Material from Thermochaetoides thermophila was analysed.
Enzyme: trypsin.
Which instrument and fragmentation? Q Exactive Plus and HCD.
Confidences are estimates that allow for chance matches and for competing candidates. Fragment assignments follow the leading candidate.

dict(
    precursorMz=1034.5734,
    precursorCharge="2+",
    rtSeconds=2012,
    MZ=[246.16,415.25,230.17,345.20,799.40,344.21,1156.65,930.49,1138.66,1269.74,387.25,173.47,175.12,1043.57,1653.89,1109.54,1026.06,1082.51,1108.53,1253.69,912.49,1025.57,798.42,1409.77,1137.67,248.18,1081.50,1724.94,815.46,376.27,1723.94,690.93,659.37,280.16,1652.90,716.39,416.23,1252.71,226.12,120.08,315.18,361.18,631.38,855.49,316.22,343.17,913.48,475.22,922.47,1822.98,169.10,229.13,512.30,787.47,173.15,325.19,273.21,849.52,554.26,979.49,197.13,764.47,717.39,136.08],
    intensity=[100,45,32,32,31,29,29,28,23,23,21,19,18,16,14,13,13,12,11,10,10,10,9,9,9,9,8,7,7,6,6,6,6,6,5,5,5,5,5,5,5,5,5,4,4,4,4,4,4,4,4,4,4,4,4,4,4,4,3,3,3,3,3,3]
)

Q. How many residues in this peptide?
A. Its length is 18 residues.

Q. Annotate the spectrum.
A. y1 = 175.12, y2 = 246.16, y3 = 361.18, y5 = 475.22, y8 = 799.40, y9 = 912.49, y10 = 1025.57, y11 = 1138.66, y12 = 1253.69, y14 = 1409.77, y16 = 1653.89, y17 = 1724.94, b1 = 344.21, b2 = 415.25, b3 = 512.30, b4 = 659.37, b5 = 716.39, b6 = 815.46, b7 = 930.49, b8 = 1043.57, b9 = 1156.65, b10 = 1269.74, b16 = 1822.98, y2-NH3 = 229.13, y3-H2O = 343.17, b10-NH3 = 1252.71, a1 = 316.22, a2 = 387.25, a4 = 631.38, a6 = 787.47, p-NH3^2 = 1026.06, AP internal = 169.10, PQ internal = 226.12, PQV internal = 325.19, PQVGGN[Deamidated] internal = 554.26, immonium F = 120.08, cleaved tag = 230.17

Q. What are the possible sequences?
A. [TMT6plex]-NAPFGVDLLLPQVGGN[Deamidated]AR (very strong)

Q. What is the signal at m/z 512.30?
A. The peak at m/z 512.30 is assigned to b3, which represents the first 3 residues (NAP), charge 1+.

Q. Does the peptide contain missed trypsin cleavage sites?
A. No.

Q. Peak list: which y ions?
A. y1, y2, y3, y5, y8, y9, y10, y11, y12, y14, y16 and y17.